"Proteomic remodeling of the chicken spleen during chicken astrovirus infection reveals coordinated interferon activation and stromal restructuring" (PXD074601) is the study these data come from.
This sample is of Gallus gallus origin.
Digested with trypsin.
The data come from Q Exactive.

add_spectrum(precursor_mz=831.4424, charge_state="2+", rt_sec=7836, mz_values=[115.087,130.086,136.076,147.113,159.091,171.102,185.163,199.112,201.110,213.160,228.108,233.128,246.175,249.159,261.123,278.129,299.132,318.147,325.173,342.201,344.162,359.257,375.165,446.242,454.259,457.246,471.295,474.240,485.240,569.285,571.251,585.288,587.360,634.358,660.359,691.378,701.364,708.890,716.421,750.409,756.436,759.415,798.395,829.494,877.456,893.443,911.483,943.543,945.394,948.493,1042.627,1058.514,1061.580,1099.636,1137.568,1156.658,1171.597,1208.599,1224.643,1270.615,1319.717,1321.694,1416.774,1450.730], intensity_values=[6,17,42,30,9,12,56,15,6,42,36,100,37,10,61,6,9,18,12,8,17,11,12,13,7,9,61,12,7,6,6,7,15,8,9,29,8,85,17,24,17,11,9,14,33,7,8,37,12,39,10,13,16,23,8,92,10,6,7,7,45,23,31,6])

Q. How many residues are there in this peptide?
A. 16 residues in total.

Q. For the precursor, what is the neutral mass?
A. 1660.870 Da, found by subtracting 1.00728 from the m/z and multiplying the difference by 2.

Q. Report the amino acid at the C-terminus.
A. K = lysine.

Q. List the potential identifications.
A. GSTPYGGVNLEDLIVK (secure)

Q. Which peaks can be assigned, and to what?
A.
* 130.086 = y1-NH3
* 136.076 = imm(Y)
* 147.113 = y1
* 318.147 = int PYG
* 375.165 = int PYGG
* 660.359 = y12^2+
* 708.890 = y13^2+
* 716.421 = y6
* 750.409 = y14-H2O^2+
* 759.415 = y14^2+
* 829.494 = y7
* 943.543 = y8
* 1099.636 = y10
* 1156.658 = y11
* 1319.717 = y12
* 1416.774 = y13
Probably co-isolated: IVEPYIAWGYPNLK (2+, m/z 831.95): b2 213.160, b3 342.201, y4 471.295, y5 634.358, y6 691.378, y7 877.456, y8 948.493, y9 1061.580, y10 1224.643, y11 1321.694, y12 1450.730